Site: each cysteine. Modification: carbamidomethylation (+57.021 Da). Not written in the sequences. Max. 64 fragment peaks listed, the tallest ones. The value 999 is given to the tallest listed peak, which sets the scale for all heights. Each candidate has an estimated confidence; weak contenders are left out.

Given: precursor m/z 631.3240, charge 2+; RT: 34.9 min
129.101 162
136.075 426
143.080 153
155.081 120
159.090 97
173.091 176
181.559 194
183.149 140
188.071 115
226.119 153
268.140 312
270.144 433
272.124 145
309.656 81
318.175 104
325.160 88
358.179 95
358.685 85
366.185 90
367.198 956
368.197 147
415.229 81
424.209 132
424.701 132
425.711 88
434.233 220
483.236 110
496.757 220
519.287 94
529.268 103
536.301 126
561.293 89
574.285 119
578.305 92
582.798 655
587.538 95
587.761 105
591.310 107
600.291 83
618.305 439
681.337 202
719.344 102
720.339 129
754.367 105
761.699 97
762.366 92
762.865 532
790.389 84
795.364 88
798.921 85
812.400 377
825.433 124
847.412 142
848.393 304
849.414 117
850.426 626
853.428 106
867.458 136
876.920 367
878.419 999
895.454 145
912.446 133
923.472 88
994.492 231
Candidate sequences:
#1 [Gln->pyro-Glu]-QRGPRGPYPPGP | 0.99
Chemical formula: C57H84N18O15
Calculated monoisotopic mass: 1260.6364 Da
Matched intensity: 40%
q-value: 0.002
Measured neutral mass: 1260.633 Da
Order not fixed by the main ion series: Q1-R2, P4-R5, P7-Y8, G11-P12
Assigned peaks:
129.101 162 none
136.075 426 Y immonium
143.080 153 none
155.081 120 y2-H2O
159.090 97 none
173.091 176 y2
181.559 194 none
183.149 140 none
188.071 115 none
226.119 153 none
268.140 312 b2
270.144 433 y3
272.124 145 none
309.656 81 b6-NH3++
318.175 104 b6++
325.160 88 b3
358.179 95 b7-NH3++
358.685 85 none
366.185 90 none
367.198 956 y4
368.197 147 none
415.229 81 none
424.209 132 none
424.701 132 none
425.711 88 none
434.233 220 none
483.236 110 none
496.757 220 b9++
519.287 94 none
529.268 103 none
536.301 126 none
561.293 89 b5-NH3
574.285 119 none
578.305 92 b5
582.798 655 none
587.538 95 none
587.761 105 none
591.310 107 none
600.291 83 none
618.305 439 b6-NH3
681.337 202 none
719.344 102 none
720.339 129 none
754.367 105 none
761.699 97 none
762.366 92 none
762.865 532 none
790.389 84 none
795.364 88 none
798.921 85 none
812.400 377 none
825.433 124 none
847.412 142 none
848.393 304 none
849.414 117 none
850.426 626 none
853.428 106 none
867.458 136 a8
876.920 367 none
878.419 999 b8-NH3
895.454 145 b8
912.446 133 none
923.472 88 none
994.492 231 y10

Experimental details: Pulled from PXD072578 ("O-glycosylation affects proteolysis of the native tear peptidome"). The sample was obtained from Homo sapiens. Endogenous (native) tear fluid peptides were profiled to characterise circulating O-glycopeptides and how O-glycan proximity affects proteolytic cleavage. Tear fluid from two individual donors and one pooled sample was analysed label-free without enzymatic digestion. Recorded for this sample: material: tear fluid; extract: endogenous peptides (10 kDa filtrate). The experiment did not involve protease digestion of the sample. Spectra from Orbitrap Eclipse, fragmentation method HCD.